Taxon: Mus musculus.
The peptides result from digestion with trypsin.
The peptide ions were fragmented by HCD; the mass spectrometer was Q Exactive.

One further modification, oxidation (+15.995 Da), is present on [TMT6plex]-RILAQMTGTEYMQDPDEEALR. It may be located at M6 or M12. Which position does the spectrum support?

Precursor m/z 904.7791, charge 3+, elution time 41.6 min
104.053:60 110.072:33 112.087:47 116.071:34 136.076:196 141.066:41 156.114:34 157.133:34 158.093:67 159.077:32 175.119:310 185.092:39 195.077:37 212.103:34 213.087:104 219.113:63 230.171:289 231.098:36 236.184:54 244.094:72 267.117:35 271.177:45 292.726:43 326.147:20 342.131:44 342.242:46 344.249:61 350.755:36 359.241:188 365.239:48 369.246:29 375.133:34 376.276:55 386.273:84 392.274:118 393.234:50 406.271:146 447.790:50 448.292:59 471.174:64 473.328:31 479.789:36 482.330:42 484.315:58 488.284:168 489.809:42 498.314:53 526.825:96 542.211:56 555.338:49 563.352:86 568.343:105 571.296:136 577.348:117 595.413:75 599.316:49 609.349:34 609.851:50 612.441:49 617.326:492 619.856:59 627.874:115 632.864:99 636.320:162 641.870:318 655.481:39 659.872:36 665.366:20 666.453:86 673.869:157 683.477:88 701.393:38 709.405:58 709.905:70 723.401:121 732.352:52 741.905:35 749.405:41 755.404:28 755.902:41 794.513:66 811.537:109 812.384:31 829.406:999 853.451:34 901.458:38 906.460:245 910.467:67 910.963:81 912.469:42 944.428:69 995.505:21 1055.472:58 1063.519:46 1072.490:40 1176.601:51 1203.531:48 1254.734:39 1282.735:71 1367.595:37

On the basis of b6²⁺ at 479.789, b10²⁺ at 673.869 and y10 at 1203.531, the site that fits is M6, not M12. The modification resides on M6; written in full, [TMT6plex]-RILAQM[Oxidation]TGTEYMQDPDEEALR.

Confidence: 99%
Assigned peaks: 175.119 = y1, 359.241 = y3, 488.284 = y4, 617.326 = y5, 732.352 = y6, 829.406 = y7, 944.428 = y8, 1072.490 = y9, 1203.531 = y10, 386.273 = b1, 612.441 = b3, 683.477 = b4, 342.242 = b4²⁺, 811.537 = b5, 406.271 = b5²⁺, 479.789 = b6²⁺, 609.349 = b9²⁺, 673.869 = b10²⁺, 755.404 = b11²⁺, 158.093 = y1-NH3, 271.177 = y2-NH3, 599.316 = y5-H2O, 812.384 = y7-NH3, 1055.472 = y9-NH3, 482.330 = b2-NH3, 595.413 = b3-NH3, 666.453 = b4-NH3, 794.513 = b5-NH3, 1282.735 = b10-CH4SO, 655.481 = a4, 141.066 = internal TG-H2O, 159.077 = internal TG, 185.092 = internal DP-CO, 213.087 = internal DP, 231.098 = internal TE, 244.094 = internal QD, 342.131 = internal PDE, 375.133 = internal MQD, 471.174 = internal PDEE, 542.211 = internal PDEEA, 104.053 = imm(M), 112.087 = imm(R-NH3), 136.076 = imm(Y), 230.171 = tag ion, 609.851 = b9²⁺ M+1, 755.902 = b11²⁺ M+1